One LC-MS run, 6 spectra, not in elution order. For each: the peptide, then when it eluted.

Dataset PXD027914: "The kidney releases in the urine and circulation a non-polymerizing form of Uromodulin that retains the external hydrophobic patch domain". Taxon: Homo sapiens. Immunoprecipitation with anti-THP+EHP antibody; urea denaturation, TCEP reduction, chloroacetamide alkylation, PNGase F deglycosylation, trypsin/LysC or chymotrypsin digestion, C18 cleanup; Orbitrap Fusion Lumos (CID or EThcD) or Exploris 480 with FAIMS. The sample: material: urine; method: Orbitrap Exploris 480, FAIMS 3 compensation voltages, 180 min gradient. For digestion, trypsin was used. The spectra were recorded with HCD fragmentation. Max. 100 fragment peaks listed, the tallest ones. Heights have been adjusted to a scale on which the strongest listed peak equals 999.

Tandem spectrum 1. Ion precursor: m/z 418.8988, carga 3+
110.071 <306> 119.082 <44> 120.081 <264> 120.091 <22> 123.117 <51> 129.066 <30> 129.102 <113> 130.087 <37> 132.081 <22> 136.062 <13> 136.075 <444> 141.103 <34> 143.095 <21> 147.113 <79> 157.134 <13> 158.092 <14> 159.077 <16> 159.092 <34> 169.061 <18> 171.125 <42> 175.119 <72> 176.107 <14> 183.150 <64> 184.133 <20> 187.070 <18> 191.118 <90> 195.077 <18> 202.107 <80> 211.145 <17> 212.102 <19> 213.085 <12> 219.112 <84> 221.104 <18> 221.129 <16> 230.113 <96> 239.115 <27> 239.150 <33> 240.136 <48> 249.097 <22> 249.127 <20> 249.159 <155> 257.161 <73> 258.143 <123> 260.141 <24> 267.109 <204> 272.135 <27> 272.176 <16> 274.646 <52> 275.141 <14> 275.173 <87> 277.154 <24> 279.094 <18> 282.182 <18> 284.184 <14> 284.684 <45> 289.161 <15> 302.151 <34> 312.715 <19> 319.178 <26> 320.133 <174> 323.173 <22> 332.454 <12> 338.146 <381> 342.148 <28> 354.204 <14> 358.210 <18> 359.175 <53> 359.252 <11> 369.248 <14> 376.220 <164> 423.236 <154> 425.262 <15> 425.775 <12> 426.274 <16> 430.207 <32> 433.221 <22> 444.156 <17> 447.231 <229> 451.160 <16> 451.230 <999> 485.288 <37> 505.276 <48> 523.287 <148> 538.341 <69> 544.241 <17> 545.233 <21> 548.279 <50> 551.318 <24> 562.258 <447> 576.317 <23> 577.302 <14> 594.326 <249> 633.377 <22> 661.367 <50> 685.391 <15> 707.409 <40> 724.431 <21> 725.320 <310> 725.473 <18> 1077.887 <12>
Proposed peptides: {"HEALPLAFTQK": 0.99}
Peak assignments:
immonium H: 110.071
immonium F: 120.081
y1-H2O: 129.102
y1-NH3: 130.087
y1: 147.113
int. LP-CO: 183.150
int. AF-CO: 191.118
int. LP: 211.145
int. TQ-H2O: 212.102
int. AF: 219.112
int. TQ: 230.113
a2: 239.115
b2-H2O: 249.097
y2-H2O: 257.161
y2-NH3: 258.143
b2: 267.109
b5²⁺: 274.646
y2: 275.173
int. ALP: 282.182
b3-H2O: 320.133
b3: 338.146
y6²⁺: 354.204
y3-H2O: 358.210
y3: 376.220
a4: 423.236
b4-H2O: 433.221
b4: 451.230
y4-H2O: 505.276
y4: 523.287
b5: 548.279
y5-H2O: 576.317
y5-NH3: 577.302
y5: 594.326
a6: 633.377
b6: 661.367
y6: 707.409
tR = 47.3 min

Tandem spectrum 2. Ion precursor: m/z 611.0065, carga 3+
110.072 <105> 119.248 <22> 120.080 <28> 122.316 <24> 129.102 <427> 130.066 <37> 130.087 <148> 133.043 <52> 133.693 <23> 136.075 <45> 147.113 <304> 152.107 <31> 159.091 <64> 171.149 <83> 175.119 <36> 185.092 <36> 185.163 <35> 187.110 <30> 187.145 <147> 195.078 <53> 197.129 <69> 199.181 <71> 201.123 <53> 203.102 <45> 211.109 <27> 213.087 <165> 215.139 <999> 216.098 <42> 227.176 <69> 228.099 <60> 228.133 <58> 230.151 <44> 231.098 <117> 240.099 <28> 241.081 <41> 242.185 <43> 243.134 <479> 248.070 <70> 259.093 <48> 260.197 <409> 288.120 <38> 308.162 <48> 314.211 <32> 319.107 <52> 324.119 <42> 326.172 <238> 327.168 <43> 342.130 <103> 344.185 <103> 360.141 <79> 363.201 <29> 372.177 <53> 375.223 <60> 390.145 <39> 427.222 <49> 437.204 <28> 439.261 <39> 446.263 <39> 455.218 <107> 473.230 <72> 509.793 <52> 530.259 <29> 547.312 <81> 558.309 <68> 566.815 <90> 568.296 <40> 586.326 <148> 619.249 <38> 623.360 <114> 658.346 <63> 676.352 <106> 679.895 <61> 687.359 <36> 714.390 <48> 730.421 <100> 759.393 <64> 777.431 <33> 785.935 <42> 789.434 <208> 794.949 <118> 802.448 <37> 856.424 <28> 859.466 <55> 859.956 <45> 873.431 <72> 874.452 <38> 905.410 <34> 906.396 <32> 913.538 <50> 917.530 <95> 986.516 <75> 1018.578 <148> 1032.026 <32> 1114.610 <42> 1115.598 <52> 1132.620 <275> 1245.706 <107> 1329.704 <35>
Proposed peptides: {"LEETLLNTKLETADLK": 0.99}
Peak assignments:
y1-H2O: 129.102
y1-NH3: 130.087
y1: 147.113
int. LL-CO: 199.181
int. ET-CO: 203.102
int. ET-H2O: 213.087
a2: 215.139
int. NT: 216.098
int. LL: 227.176
int. LN: 228.133
int. TK: 230.151
int. ET: 231.098
int. EE-H2O: 241.081
y2-H2O: 242.185
b2: 243.134
int. EE: 259.093
y2: 260.197
int. TAD: 288.120
int. EET-H2O: 342.130
a3: 344.185
int. EET: 360.141
b3: 372.177
y3: 375.223
y4: 446.263
b4-H2O: 455.218
y9²⁺: 509.793
y5: 547.312
y10²⁺: 566.815
b5-H2O: 568.296
y11²⁺: 623.360
y6-H2O: 658.346
y6: 676.352
y12²⁺: 679.895
y13²⁺: 730.421
y14-H2O²⁺: 785.935
y7: 789.434
y14²⁺: 794.949
y15²⁺: 859.466
y8: 917.530
y9: 1018.578
y10-H2O: 1114.610
y10-NH3: 1115.598
y10: 1132.620
y11: 1245.706
tR = 73.4 min

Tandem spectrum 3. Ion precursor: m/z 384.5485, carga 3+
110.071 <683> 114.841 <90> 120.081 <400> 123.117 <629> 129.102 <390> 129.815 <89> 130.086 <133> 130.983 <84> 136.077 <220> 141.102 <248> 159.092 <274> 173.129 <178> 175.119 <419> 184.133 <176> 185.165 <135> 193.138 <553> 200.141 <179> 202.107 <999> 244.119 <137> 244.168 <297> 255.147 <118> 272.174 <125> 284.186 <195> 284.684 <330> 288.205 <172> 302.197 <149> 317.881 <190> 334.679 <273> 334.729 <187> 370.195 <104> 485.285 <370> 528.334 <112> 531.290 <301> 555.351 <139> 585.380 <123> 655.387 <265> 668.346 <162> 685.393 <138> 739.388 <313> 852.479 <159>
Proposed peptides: {"LWLAHNEIR": 0.99}
Peak assignments:
immonium H: 110.071
immonium W: 159.092
y1: 175.119
a2: 272.174
y2: 288.205
y5²⁺: 334.679
y6²⁺: 370.195
y4: 531.290
y5: 668.346
y6: 739.388
y7: 852.479
tR = 39.1 min

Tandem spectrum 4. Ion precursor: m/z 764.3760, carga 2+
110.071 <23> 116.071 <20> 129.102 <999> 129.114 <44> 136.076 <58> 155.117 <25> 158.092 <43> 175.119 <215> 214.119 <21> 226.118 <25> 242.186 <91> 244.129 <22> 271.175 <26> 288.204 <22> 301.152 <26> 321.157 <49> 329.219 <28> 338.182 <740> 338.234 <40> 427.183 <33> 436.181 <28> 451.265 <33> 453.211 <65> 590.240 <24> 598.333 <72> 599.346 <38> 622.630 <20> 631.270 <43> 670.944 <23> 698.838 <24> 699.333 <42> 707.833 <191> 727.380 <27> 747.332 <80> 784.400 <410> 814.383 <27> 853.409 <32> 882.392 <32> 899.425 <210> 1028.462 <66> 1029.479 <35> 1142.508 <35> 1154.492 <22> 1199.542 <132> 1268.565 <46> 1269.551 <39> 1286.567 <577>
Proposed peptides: {"IKSGNEN[Deamidated]GEFYLR": 0.99}
Peak assignments:
immonium R: 129.114
immonium Y: 136.076
y1-NH3: 158.092
y1: 175.119
b2: 242.186
y2-NH3: 271.175
y2: 288.204
b3: 329.219
y3: 451.265
y4: 598.333
y12-H2O²⁺: 698.838
y12²⁺: 707.833
y5: 727.380
y6: 784.400
y7-NH3: 882.392
y7: 899.425
y8: 1028.462
y9: 1142.508
y10: 1199.542
y11-H2O: 1268.565
y11-NH3: 1269.551
y11: 1286.567
tR = 37.2 min

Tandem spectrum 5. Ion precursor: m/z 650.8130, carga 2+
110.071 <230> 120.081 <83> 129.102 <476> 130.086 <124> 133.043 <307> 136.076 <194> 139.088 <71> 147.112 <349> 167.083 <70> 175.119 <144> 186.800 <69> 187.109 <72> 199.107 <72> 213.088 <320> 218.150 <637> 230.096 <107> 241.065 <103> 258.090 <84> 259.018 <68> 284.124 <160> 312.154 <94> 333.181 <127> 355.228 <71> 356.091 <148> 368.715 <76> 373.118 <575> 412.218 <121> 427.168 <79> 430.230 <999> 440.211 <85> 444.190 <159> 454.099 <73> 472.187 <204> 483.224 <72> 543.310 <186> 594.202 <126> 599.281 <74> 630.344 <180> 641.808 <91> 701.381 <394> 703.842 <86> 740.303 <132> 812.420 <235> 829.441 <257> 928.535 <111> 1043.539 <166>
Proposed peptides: {"C[Carbamidomethyl]PDVQASLPDAK": 0.99}
Peak assignments:
y1-H2O: 129.102
y1-NH3: 130.086
a1: 133.043
y1: 147.112
int. PD: 213.088
y2: 218.150
a2: 230.096
b2: 258.090
int. PDA: 284.124
int. PDV: 312.154
y3: 333.181
b3: 373.118
y4-H2O: 412.218
y4: 430.230
int. PDVQ: 440.211
a4: 444.190
b4: 472.187
y5: 543.310
y6: 630.344
prec-H2O²⁺: 641.808
y7: 701.381
b7-H2O: 740.303
y8-NH3: 812.420
y8: 829.441
y10: 1043.539
tR = 40.6 min

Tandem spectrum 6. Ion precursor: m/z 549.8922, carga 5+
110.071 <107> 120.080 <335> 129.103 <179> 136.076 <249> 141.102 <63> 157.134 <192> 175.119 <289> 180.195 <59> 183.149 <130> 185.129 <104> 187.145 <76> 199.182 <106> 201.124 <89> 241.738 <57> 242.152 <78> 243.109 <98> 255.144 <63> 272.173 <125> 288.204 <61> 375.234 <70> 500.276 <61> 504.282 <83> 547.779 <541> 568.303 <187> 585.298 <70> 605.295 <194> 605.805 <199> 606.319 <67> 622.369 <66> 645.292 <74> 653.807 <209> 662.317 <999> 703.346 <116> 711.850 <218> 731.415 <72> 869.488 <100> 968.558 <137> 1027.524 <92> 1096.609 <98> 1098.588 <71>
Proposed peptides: {"LAGYLHTLVQNLVNN[Deamidated]GYVRDETVR": 0.98}
Peak assignments:
immonium H: 110.071
immonium Y: 136.076
a2: 157.134
y1: 175.119
b2: 185.129
int. TV: 201.124
b3: 242.152
int. QN: 243.109
y3: 375.234
y4: 504.282
y9²⁺: 547.779
y10²⁺: 605.295
y11-NH3²⁺: 653.807
y11²⁺: 662.317
y12-NH3²⁺: 703.346
y12²⁺: 711.850
b8: 869.488
b9: 968.558
b10: 1096.609
tR = 106.1 min